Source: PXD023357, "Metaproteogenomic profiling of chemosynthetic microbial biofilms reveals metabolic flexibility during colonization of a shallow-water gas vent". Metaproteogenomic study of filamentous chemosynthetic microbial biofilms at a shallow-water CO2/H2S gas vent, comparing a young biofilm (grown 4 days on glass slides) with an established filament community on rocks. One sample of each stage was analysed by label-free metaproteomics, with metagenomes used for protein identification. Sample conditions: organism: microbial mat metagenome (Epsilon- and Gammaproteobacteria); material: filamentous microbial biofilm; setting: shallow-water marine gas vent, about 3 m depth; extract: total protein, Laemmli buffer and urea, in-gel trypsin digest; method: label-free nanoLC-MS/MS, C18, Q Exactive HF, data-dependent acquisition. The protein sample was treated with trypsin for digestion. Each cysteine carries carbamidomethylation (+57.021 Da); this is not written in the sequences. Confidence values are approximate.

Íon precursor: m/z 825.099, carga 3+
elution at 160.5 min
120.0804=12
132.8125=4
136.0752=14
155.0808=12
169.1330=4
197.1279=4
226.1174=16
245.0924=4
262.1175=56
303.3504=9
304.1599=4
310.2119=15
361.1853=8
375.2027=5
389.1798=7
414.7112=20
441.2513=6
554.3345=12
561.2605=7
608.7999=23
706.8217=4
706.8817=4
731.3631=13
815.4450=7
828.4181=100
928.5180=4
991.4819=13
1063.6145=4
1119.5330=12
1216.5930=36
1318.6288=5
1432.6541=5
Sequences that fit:
1) FNIPVLMLIDTPGAYPGLGAEER | 70%
2) FNLPLLMLVDTPGAYPGIGAEER | 25%
Interpreted peaks for the leading candidate:
y2	304.1599
y5	561.2605
y7	731.3631
y8	828.4181
y8++	414.7112
y9	991.4819
y11	1119.5330
y12	1216.5930
y12++	608.7999
y14	1432.6541
b2	262.1175
b3	375.2027
b7	815.4450
b8	928.5180
b2-NH3	245.0924
PG internal	155.0808
PV-CO internal	169.1330
PV internal	197.1279
PGA internal	226.1174
IPV internal	310.2119
PGAY internal	389.1798
PVLM internal	441.2513
PVLML internal	554.3345
imm. F	120.0804
imm. Y	136.0752